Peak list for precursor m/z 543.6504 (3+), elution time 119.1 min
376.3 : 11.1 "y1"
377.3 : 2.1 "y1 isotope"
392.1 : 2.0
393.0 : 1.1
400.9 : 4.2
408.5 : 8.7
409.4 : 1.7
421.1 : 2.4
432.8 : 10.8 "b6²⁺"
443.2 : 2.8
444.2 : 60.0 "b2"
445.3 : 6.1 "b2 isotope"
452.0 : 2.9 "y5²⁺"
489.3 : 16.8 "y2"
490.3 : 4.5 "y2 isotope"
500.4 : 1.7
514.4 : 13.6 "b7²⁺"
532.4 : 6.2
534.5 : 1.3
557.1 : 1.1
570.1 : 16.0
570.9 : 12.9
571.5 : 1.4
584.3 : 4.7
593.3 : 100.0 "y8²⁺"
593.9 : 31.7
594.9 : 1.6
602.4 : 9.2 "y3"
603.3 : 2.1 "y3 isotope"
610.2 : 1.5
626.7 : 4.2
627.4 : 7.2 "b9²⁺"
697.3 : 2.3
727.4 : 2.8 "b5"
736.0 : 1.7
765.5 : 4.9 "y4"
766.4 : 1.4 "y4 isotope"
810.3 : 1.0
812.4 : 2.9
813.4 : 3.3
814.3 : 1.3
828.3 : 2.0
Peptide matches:
1. (tmt)-VDPGEHYIIK(tmt), secure, 99%
Modified residues: a TMT 6/10/11-plex tag on the N-terminus and a TMT 6/10/11-plex tag on K10; Elemental formula: C70[13C]8H123N15[15N]2O20; Calculated monoisotopic mass: 1627.9339 Da; Mass error: -2.8 ppm; Share of listed intensity explained: 68%; Backbone bonds with an ion: 6 of 9; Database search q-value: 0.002; Protein match: Arginase-1 (Arg1, P07824); Neutral mass: 1627.929 Da; Cleavage: one end was not made by the enzyme

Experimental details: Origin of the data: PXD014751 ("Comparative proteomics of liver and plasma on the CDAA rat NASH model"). Sample origin: Rattus norvegicus. Sample conditions: strain: Han Wistar (RjHan:WI); time: 12 weeks on diet; diet: CDAA and CSAA animals mixed in one TMT plex. Protein digestion was performed with trypsin. Fragmentation by CID; spectra measured on Orbitrap Fusion Lumos. The fragment scans are low resolution (about ±0.5 m/z).